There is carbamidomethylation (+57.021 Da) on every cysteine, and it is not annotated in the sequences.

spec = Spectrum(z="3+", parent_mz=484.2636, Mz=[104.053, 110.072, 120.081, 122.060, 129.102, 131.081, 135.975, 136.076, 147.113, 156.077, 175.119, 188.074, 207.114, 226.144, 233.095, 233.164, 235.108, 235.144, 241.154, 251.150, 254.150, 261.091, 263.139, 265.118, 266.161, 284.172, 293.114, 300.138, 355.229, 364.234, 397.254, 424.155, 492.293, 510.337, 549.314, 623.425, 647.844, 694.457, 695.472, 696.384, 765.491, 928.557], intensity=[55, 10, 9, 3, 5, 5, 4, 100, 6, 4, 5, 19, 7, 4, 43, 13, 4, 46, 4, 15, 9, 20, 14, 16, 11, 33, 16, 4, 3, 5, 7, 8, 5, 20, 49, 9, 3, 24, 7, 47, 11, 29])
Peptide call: MEYVYAALLLHK - 99%
PTMs: none
Matched intensity: 73%
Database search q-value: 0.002
Measured neutral mass: 1449.769 Da
Termini: one end was not made by the enzyme
Peak labels:
136.076  imm(Y)
104.053  imm(M)
235.144  internal YV-CO
233.095  a2
284.172  y2
928.557  y8
694.457  y6
510.337  y4
261.091  b2
293.114  internal EY
265.118  internal EY-CO
251.150  internal LH
263.139  internal YV
765.491  y7
266.161  y2-H2O
110.072  imm(H)
623.425  y5
424.155  b3
397.254  y3
207.114  internal YA-CO
147.113  y1
129.102  y1-H2O
364.234  internal LLH
235.108  internal YA

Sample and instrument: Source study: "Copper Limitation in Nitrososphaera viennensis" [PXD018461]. The sample derives from Nitrososphaera viennensis EN76. Conditions of this sample: strain: EN76; material: cells; treatment: copper limitation (TETA chelator); time: 13 days; extract: TRIzol protein extract. Proteolysis: trypsin. Analysis was carried out on Q Exactive Plus. Multiply charged fragments may be listed at their singly charged m/z, since the data were charge-deconvoluted.